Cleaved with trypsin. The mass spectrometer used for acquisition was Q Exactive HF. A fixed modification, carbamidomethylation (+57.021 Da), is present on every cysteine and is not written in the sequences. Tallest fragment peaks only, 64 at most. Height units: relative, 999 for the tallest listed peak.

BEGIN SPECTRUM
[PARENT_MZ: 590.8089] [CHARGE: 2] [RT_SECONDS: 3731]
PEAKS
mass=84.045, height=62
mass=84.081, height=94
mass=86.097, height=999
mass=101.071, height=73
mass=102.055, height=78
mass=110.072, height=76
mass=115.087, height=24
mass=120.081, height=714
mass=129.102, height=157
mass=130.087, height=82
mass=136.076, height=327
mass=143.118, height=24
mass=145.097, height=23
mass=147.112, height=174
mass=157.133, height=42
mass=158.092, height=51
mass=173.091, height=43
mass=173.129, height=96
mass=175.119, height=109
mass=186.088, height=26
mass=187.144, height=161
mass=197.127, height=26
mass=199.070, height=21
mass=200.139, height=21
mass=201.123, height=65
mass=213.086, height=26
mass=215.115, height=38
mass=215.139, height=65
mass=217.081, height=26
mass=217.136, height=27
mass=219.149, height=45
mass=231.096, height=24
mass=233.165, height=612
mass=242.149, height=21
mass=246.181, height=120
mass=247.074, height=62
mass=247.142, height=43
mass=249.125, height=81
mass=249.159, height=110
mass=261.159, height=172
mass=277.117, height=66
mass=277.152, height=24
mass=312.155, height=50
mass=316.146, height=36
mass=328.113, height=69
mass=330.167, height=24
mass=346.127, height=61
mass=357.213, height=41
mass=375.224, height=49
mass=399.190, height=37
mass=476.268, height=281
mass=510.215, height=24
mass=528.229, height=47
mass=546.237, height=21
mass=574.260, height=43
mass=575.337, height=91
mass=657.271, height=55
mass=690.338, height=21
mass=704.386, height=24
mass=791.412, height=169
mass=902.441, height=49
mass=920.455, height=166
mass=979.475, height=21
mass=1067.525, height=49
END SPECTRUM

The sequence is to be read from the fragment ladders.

Precursor neutral mass is 1179.603 Da (m/z 590.8089, charge state 2+).

We read the y series from the C-terminus, starting from water plus a proton (19.018):
y1 147.112: +128.094 = K
y2 246.181: +99.069 = V
y3 375.224: +129.043 = E
y4 476.268: +101.044 = T
y5 575.337: +99.069 = V
y6 704.386: +129.049 = E
y7 791.412: +87.026 = S
y8 920.455: +129.043 = E
y9 1067.525: +147.070 = F
Step from the last y ion to MH+: 113.09 = L/I

The peptide LFESEVTEVK is the match, with a theoretical mass of 1179.602 Da. Note that the steps do not separate L from I.

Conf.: 99%
What each peak is: Imm-E-H2O 84.05, Imm-K-NH3 84.08, Imm-L/I 86.10, Imm-E 102.06, Imm-F 120.08, y(1)-H2O 129.10, y(1)-NH3 130.09, y(1) 147.11, internal VT-CO 173.13, internal ES-H2O 199.07, internal VT 201.12, internal TE-H2O 213.09, internal ES 217.08, internal TE 231.10, a(2) 233.17, y(2) 246.18, internal FE-CO 249.13, b(2) 261.16, internal FE 277.12, internal EVT-H2O 312.16, internal SEV 316.15, internal ESE-H2O 328.11, internal EVT 330.17, internal ESE 346.13, y(3)-H2O 357.21, y(3) 375.22, y(4) 476.27, y(5) 575.34, y(6) 704.39, y(7) 791.41, y(8)-H2O 902.44, y(8) 920.46, y(9) 1067.53